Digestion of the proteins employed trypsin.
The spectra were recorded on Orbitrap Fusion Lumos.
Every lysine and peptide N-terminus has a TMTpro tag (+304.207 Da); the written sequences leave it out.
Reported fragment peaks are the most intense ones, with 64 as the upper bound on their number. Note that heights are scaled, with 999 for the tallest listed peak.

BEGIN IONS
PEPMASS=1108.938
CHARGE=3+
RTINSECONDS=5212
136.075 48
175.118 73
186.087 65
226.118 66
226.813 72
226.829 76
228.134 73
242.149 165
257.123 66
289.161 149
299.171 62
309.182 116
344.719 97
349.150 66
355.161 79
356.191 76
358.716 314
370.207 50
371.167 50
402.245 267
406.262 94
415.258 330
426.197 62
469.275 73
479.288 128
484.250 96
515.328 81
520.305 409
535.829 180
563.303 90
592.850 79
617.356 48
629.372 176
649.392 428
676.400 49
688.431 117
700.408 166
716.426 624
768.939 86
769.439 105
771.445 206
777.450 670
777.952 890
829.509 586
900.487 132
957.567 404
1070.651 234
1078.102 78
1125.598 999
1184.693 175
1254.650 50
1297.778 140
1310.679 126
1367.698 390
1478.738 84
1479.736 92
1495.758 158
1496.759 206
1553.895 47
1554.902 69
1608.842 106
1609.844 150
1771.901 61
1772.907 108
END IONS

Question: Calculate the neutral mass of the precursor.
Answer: Take the m/z, subtract 1.00728, multiply what remains by 3, and you get 3323.792 Da.

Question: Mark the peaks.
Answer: 175.118 -> y1; 289.161 -> y2; 402.245 -> y3; 515.328 -> y4; 629.372 -> y5; 700.408 -> y6; 771.445 -> y7; 900.487 -> y8; 1125.598 -> y10; 563.303 -> y10(2+); 1310.679 -> y12; 1367.698 -> y13; 1495.758 -> y14; 1608.842 -> y15; 1771.901 -> y16; 406.262 -> b1; 520.305 -> b2; 617.356 -> b3; 716.426 -> b4; 829.509 -> b5; 957.567 -> b6; 1070.651 -> b7; 1184.693 -> b8; 1297.778 -> b9; 1553.895 -> b12; 1478.738 -> y14-NH3; 688.431 -> a4; 186.087 -> int AN; 226.118 -> int QP; 228.134 -> int LN; 242.149 -> int LQ; 257.123 -> int ANA; 299.171 -> int NLA; 349.150 -> int NAY; 355.161 -> int PQE; 356.191 -> int QLN; 370.207 -> int LANA; 371.167 -> int QGGQ; 426.197 -> int PQEA; 469.275 -> int LQLN; 136.075 -> imm. Y; 1479.736 -> y14-NH3 isotope; 1496.759 -> y14 isotope; 1554.902 -> b12 isotope; 1609.844 -> y15 isotope; 1772.907 -> y16 isotope

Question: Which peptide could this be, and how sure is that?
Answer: TNPVLQLNLANAYLQGGQPQEAANILNR (99%)

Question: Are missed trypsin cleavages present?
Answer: Count: 0.

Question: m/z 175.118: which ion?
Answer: It is y1 at m/z 175.118: the last residue (R), charge 1+.

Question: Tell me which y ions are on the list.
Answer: y1, y2, y3, y4, y5, y6, y7, y8, y10, y12, y13, y14, y15 and y16.